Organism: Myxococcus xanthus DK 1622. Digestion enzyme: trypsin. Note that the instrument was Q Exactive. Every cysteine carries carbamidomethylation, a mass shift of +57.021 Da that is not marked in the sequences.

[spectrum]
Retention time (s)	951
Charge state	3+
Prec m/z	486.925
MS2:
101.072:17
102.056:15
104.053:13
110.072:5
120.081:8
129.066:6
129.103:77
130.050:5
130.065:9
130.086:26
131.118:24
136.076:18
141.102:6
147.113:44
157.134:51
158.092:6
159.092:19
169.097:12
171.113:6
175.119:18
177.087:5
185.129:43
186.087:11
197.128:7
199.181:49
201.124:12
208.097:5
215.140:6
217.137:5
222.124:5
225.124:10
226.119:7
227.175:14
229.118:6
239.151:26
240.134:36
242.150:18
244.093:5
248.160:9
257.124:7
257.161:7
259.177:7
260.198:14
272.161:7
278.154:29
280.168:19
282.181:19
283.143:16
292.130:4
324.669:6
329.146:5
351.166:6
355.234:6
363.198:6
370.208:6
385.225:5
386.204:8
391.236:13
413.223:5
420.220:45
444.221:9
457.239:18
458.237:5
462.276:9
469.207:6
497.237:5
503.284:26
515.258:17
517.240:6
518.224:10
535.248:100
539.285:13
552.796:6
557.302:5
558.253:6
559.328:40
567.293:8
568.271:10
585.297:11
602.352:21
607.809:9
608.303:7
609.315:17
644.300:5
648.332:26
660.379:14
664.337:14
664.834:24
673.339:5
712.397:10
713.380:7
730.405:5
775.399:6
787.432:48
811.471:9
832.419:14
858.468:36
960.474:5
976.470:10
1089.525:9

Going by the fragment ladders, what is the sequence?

The precursor's neutral mass is 1457.753 Da, given m/z 486.925 and charge 3+.

y ions in order from the C-terminus, measured from water plus a proton (19.018):
y1 147.113: +128.095 = K
y2 278.154: +131.041 = M
y3 391.236: +113.082 = L/I
y4 462.276: +71.040 = A
y5 559.328: +97.052 = P
y6 660.379: +101.051 = T
y7 775.399: +115.020 = D
y8 832.419: +57.020 = G
y9 960.474: +128.055 = Q
y10 1089.525: +129.051 = E
How far from the last y ion to MH+? 369.24 = an unresolved gap

What the steps support is <369.24>EQGDTPALMK; they leave the rest open. L = Leu or Ile.

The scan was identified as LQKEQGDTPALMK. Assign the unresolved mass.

The gap of 369.24 is LQK, calculated 369.238.
Whole peptide: calculated 1457.755 Da, measured 1457.753.

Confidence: secure
Ions assigned: 129.103 = y1-18; 147.113 = y1; 559.328 = y5; 278.154 = y2; 130.086 = y1-17; 664.834 = y12-17^2; 282.181 = int(PAL); 280.168 = y5^2; 242.150 = b2; 101.072 = imm(Q); 609.315 = y11^2; 102.056 = imm(E); 664.337 = y12-18^2; 832.419 = y8; 660.379 = y6; 104.053 = imm(M); 391.236 = y3; 225.124 = b2-17; 1089.525 = y10; 462.276 = y4; 386.204 = int(QKE); 775.399 = y7; 413.223 = int(PALM); 960.474 = y9; 673.339 = y12^2